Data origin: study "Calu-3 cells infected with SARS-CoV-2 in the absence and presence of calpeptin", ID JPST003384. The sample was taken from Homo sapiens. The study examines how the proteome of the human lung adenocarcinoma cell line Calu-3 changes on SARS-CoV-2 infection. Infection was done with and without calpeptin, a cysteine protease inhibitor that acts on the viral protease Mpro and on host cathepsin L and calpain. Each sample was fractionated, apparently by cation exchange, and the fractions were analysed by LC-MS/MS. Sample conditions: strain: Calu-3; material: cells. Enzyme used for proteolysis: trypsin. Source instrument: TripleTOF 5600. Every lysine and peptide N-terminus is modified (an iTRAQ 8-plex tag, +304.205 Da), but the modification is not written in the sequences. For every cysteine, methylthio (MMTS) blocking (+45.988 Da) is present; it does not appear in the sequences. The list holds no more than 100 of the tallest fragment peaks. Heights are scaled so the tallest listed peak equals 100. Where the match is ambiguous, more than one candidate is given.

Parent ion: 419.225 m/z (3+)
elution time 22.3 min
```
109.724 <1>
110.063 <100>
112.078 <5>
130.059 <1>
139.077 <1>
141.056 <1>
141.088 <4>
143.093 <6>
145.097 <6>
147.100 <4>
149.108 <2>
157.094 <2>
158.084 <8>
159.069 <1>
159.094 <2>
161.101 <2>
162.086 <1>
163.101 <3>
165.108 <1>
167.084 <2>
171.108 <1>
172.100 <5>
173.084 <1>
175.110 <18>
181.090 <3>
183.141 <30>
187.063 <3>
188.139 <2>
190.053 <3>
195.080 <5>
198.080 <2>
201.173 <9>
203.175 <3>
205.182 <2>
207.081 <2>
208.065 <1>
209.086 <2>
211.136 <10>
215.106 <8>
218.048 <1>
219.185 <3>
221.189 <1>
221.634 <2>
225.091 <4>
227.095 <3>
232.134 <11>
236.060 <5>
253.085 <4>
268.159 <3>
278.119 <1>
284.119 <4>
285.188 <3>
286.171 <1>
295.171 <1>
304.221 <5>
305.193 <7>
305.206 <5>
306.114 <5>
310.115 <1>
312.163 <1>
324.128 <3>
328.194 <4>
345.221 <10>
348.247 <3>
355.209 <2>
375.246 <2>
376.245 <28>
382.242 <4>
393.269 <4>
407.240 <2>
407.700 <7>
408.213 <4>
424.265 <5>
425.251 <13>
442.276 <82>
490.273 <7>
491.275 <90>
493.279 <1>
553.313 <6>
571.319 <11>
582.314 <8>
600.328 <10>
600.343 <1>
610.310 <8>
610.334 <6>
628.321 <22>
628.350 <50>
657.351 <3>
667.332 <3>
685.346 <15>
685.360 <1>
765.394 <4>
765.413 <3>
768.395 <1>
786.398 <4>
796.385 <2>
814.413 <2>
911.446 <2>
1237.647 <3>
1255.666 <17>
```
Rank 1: ADHGEPIGR [90%]
Elemental formula: C46[13C]7H86N17[15N]O17; Matched intensity: 44%; Backbone bonds with an ion: 6 of 8; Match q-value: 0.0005
Interpreted peaks: 491.275 b2; 442.276 y4; 628.350 y6; 376.245 b1; 1255.666 prec; 425.251 y4-NH3; 571.319 y5; 345.221 y3; 407.700 b5++; 610.334 b3-H2O; 553.313 y5-H2O; 424.265 y4-H2O; 786.398 a5; 765.394 y7; 328.194 y3-NH3; 324.128 int HGE; 814.413 b5; 911.446 b6; 796.385 b5-H2O; 685.360 b4; 310.115 int DHG; 600.343 a3